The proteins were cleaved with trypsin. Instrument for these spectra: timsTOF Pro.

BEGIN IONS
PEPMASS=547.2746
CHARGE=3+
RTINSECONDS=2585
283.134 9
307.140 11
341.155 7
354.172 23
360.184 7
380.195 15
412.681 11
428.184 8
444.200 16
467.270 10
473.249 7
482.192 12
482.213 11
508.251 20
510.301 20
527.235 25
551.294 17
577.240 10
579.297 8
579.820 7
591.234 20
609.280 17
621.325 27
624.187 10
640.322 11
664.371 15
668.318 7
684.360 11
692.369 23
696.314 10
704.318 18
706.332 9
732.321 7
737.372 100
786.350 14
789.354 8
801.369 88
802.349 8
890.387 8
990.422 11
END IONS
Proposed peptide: LPQPGQAFPLM(+15.99)HC(+57.02)K, 0.99
Modifications: oxidation on M11 and carbamidomethylation on C13
Chemical formula: C73H114N20O19S2
Calculated monoisotopic mass: 1638.8011 Da
Error: +0.6 ppm
Backbone bonds with an ion: 7 of 13
Neutral mass: 1638.802 Da
Matched peaks:
307.140 y_2+
444.200 y_3+
591.234 y_4+
704.318 y_5+
801.369 y_6+
621.325 b_6+
692.369 b_7+
527.235 y_4-CH4SO+
640.322 y_5-CH4SO+
737.372 y_6-CH4SO+
664.371 a_7+
354.172 int(PGQA)
508.251 int(PQPGQ)